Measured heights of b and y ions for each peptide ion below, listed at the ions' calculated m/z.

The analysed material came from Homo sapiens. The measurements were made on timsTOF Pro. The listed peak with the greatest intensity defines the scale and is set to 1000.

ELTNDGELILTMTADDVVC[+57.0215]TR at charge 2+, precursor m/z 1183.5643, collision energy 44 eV
573.251:415 (b5)
759.316:551 (b7)
864.388:1000 (y7)
872.400:837 (b8)
935.425:497 (y8)
1098.568:82 (b10)
1199.615:252 (b11)
1268.561:538 (y11)
1330.656:286 (b12)

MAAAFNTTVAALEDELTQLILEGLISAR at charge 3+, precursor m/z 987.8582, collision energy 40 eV
333.188:964 (y3)
345.159:1000 (b4)
446.272:541 (y4)
616.378:658 (y6)
707.318:469 (b7)
745.420:919 (y7)
858.504:793 (y8)
971.588:676 (y9)
978.471:487 (b10)
1049.508:595 (b11)
1084.672:324 (y10)

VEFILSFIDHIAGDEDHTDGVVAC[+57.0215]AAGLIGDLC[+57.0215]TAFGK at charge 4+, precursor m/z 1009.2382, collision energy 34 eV
489.271:381 (b4)
523.287:669 (y5)
541.271:544 (y10++)
597.813:750 (y11++)
626.324:1000 (y12++)
657.858:519 (b11++)
661.842:737 (y13++)
683.318:312 (y6)
796.402:638 (y7)
911.429:538 (y8)
968.451:500 (y9)
1081.535:300 (y10)
1156.047:500 (b21++)
1194.619:312 (y11)
1205.582:650 (b22++)
1321.116:650 (b24++)
1392.153:694 (b26++)
1393.714:137 (y14)
1420.663:294 (b27++)
1477.205:319 (b28++)

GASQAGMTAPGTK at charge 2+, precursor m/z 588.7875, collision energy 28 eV
216.098:568 (b3)
344.156:562 (b4)
402.235:974 (y4)
415.194:478 (b5)
472.215:445 (b6)
473.272:922 (y5)
574.320:548 (y6)
603.255:348 (b7)
704.303:542 (b8)
705.360:703 (y7)
762.381:826 (y8)
775.340:594 (b9)
833.419:1000 (y9)
961.477:432 (y10)
1048.509:232 (y11)

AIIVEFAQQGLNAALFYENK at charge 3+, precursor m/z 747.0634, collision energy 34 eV
298.213:1000 (b3)
390.198:424 (y3)
397.281:473 (b4)
407.211:357 (y6++)
526.324:388 (b5)
553.262:464 (y4)
673.392:402 (b6)
700.330:188 (y5)
744.429:170 (b7)
748.381:40 (y13++)
813.414:397 (y6)
857.433:536 (y15++)
872.488:379 (b8)
884.451:424 (y7)
955.488:531 (y8)
1000.546:192 (b9)
1057.568:205 (b10)
1069.531:147 (y9)
1170.652:107 (b11)
1182.615:183 (y10)
1239.637:335 (y11)

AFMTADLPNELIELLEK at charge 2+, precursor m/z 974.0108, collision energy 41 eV
219.113:259 (b2)
276.155:103 (y2)
350.153:291 (b3)
389.239:130 (y3)
451.201:56 (b4)
502.324:165 (y4)
522.238:232 (b5)
631.366:269 (y5)
637.265:211 (b6)
744.450:182 (y6)
750.349:660 (b7)
847.402:86 (b8)
857.534:92 (y7)
961.445:27 (b9)
986.577:82 (y8)
1090.487:45 (b10)
1100.620:63 (y9)
1197.672:1000 (y10)
1203.571:75 (b11)
1310.757:163 (y11)
1316.656:65 (b12)
1425.784:60 (y12)
1496.821:65 (y13)
1558.782:52 (b14)
1597.868:9 (y14)

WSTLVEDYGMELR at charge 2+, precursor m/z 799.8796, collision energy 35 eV
274.119:308 (b2)
288.203:366 (y2)
375.166:262 (b3)
417.246:710 (y3)
488.250:371 (b4)
548.286:398 (y4)
587.319:688 (b5)
605.308:747 (y5)
716.361:366 (b6)
768.371:258 (y6)
831.388:271 (b7)
883.398:380 (y7)
994.452:109 (b8)
1012.440:1000 (y8)
1111.509:521 (y9)
1182.514:158 (b10)
1224.593:335 (y10)
1311.556:249 (b11)
1325.641:199 (y11)
1412.673:63 (y12)
1424.640:113 (b12)

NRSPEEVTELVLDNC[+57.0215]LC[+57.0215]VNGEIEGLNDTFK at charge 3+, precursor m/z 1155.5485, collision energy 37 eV
510.256:667 (y4)
794.404:139 (y7)
812.390:448 (b7)
878.912:55 (b15++)
923.447:260 (y8)
934.930:715 (y16++)
1042.480:448 (b9)
1150.536:533 (b20++)
1155.541:1000 (y20++)
1155.564:806 (b10)
1271.599:249 (b22++)

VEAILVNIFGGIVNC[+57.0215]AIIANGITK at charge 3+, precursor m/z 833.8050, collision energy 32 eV
413.239:609 (b4)
418.266:730 (y4)
526.324:522 (b5)
603.346:548 (y6)
625.392:1000 (b6)
829.514:356 (y8)
852.519:165 (b8)
938.011:356 (y18++)
987.546:504 (y19++)
999.587:705 (b9)
1044.088:730 (y20++)
1226.714:496 (b12)

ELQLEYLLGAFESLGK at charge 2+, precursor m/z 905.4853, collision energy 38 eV
243.134:1000 (b2)
317.218:904 (y3)
371.193:669 (b3)
404.250:485 (y4)
484.277:456 (b4)
613.319:500 (b5)
680.361:74 (y6)
751.398:434 (y7)
776.383:427 (b6)
808.420:404 (y8)
889.467:448 (b7)
921.504:419 (y9)
1002.551:603 (b8)
1034.588:515 (y10)
1059.572:522 (b9)
1197.651:279 (y11)
1326.694:287 (y12)

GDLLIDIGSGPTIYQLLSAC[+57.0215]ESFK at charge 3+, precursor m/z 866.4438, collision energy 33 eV
286.140:220 (b3)
294.181:270 (y2)
381.213:160 (y3)
399.224:1000 (b4)
471.223:115 (y8++)
510.256:317 (y4)
512.308:391 (b5)
527.766:470 (y9++)
591.795:231 (y10++)
627.335:906 (b6)
670.286:523 (y5)
673.326:402 (y11++)
729.869:281 (y12++)
740.419:955 (b7)
741.324:279 (y6)
797.440:45 (b8)
828.356:566 (y7)
828.919:294 (y14++)
857.429:393 (y15++)
884.472:299 (b9)
900.945:234 (y16++)
929.456:321 (y17++)
941.440:717 (y8)
941.494:85 (b10)
985.998:196 (y18++)
1043.512:207 (y19++)
1054.524:211 (y9)
1100.054:142 (y20++)
1139.594:49 (b12)
1156.596:166 (y21++)
1182.582:94 (y10)
1252.678:196 (b13)
1345.646:97 (y11)
1415.742:160 (b14)

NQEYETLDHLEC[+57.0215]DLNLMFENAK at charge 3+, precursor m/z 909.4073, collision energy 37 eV
461.235:884 (y4)
608.304:1000 (y5)
739.344:779 (y6)
852.428:744 (y7)
1079.555:965 (y9)
1242.557:698 (y20++)